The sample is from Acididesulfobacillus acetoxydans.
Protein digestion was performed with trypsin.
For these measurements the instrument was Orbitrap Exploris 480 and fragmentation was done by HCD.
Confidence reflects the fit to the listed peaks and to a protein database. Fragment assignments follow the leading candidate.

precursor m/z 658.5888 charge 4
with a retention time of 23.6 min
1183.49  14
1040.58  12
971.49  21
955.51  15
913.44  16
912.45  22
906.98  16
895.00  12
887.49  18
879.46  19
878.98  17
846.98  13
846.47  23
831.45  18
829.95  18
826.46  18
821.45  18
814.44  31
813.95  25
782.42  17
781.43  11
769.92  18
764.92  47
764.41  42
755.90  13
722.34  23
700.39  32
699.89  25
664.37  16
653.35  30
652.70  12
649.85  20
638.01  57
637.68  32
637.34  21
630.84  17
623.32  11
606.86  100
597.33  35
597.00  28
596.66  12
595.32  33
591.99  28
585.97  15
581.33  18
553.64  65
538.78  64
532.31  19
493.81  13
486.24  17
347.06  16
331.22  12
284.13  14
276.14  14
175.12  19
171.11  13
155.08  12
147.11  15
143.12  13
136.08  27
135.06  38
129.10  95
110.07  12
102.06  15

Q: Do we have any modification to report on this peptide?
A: Yep: oxidation on M1.

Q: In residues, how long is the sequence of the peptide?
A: Residues: 22.

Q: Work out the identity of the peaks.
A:
175.12: y1
331.22: y2
493.81: y8++
606.86: y10++
664.37: y11++
699.89: y12++
764.41: y13++
813.95: y14++
906.98: y16++
955.51: y17++
637.34: y17+++
276.14: b2
722.34: b5
755.90: y13-NH3++
284.13: internal PGE
102.06: immonium E
136.08: immonium Y
637.68: y17+++ iso1
638.01: y17+++ iso2
700.39: y12++ iso1
764.92: y13++ iso1
814.44: y14++ iso1

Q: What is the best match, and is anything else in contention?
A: M(ox)KPWYPGEVEADPETVKLVDRR, confident

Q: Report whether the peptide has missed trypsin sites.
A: Missed cleavages: 2; C-terminal to K17 and R21.

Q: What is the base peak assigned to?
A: At m/z 606.86 the ion is y10++, which denotes the last 10 residues (PETVKLVDRR), charge 2+.

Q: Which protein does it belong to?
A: 4-hydroxybenzoate decarboxylase subunit C (DEACI_2493, A0A8S0WPC2), residues 562 to 583.